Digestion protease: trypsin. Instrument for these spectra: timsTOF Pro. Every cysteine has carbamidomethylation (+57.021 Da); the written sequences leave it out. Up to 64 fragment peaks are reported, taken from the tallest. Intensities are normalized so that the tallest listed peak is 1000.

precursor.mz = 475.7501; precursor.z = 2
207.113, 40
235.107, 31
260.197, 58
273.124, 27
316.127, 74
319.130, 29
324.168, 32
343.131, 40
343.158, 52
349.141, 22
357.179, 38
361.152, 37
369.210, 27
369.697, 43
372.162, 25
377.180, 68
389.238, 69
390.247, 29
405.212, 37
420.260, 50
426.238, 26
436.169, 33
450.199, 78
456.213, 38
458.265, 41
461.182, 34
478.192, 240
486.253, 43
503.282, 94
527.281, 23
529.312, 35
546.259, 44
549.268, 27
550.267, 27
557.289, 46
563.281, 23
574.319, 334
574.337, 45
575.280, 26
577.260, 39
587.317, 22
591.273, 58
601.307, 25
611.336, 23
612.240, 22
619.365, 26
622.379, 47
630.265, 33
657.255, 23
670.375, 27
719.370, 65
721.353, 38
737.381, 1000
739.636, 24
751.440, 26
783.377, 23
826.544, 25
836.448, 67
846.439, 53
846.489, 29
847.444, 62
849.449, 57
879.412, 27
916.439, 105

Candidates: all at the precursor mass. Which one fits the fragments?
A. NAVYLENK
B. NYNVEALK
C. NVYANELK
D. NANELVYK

NVYANELK, listed as C. Number of matched b and y ions: 2 for A, 2 for B, 7 for C and 1 for D.

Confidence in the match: confident, 99%
Annotation:
m/z 737.381: y6
m/z 574.319: y5
m/z 478.192: internal-YANE
m/z 503.282: y4
m/z 389.238: y3
m/z 377.180: b3
m/z 836.448: y7
m/z 719.370: y6-18
m/z 260.197: y2
m/z 557.289: y5-17
m/z 486.253: y4-17
m/z 207.113: internal-YA-28
m/z 357.179: internal-NEL
m/z 235.107: internal-YA